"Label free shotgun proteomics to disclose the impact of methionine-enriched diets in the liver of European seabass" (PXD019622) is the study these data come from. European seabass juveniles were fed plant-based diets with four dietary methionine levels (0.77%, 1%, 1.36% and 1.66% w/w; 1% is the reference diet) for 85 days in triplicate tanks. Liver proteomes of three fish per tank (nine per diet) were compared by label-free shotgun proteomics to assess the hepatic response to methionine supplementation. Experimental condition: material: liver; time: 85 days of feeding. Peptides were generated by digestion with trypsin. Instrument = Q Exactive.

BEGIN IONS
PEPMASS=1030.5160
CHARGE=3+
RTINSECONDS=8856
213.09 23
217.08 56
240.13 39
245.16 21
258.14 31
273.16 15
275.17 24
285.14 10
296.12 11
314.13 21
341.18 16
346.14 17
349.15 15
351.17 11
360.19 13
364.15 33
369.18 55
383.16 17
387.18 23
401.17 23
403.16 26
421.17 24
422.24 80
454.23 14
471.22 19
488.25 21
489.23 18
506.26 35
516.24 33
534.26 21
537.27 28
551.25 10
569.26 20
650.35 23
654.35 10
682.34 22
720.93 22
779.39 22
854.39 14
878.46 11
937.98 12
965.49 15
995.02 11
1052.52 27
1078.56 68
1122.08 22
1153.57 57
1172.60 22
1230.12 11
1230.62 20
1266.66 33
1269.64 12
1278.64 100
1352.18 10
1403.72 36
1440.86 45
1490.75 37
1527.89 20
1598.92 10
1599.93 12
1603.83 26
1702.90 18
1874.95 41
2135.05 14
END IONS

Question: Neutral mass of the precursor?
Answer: From (m/z − 1.00728) × 3 we get 3088.526 Da.

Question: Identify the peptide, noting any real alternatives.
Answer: GLSEFPDTSPAIGDVLSHLTSSVELDFGAK
Certainty: 99%

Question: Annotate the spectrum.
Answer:
m/z 275.17: y3
m/z 422.24: y4
m/z 537.27: y5
m/z 650.35: y6
m/z 779.39: y7
m/z 878.46: y8
m/z 965.49: y9
m/z 1052.52: y10
m/z 1153.57: y11
m/z 1266.66: y12
m/z 1403.72: y13
m/z 1490.75: y14
m/z 1603.83: y15
m/z 1702.90: y16
m/z 1874.95: y18
m/z 937.98: y18^2
m/z 1078.56: y21^2
m/z 1122.08: y22^2
m/z 1172.60: y23^2
m/z 1230.12: y24^2
m/z 1278.64: y25^2
m/z 1352.18: y26^2
m/z 258.14: b3
m/z 387.18: b4
m/z 534.26: b5
m/z 1269.64: y25-H2O^2
m/z 240.13: b3-H2O
m/z 369.18: b4-H2O
m/z 516.24: b5-H2O
m/z 506.26: a5
m/z 213.09: int PD
m/z 217.08: int SE
m/z 296.12: int PDT-H2O
m/z 314.13: int PDT
m/z 346.14: int SEF-H2O
m/z 364.15: int SEF
m/z 401.17: int PDTS
m/z 454.23: int PAIGD
m/z 569.26: int PDTSPA
m/z 1230.62: y24^2 13C
Likely interfering peptide: ANYLASPPLVIAYAIAGTVR, 2+, precursor 1030.58. Ions: b3 349.15, y14 1440.86, y15 1527.89, y16 1598.92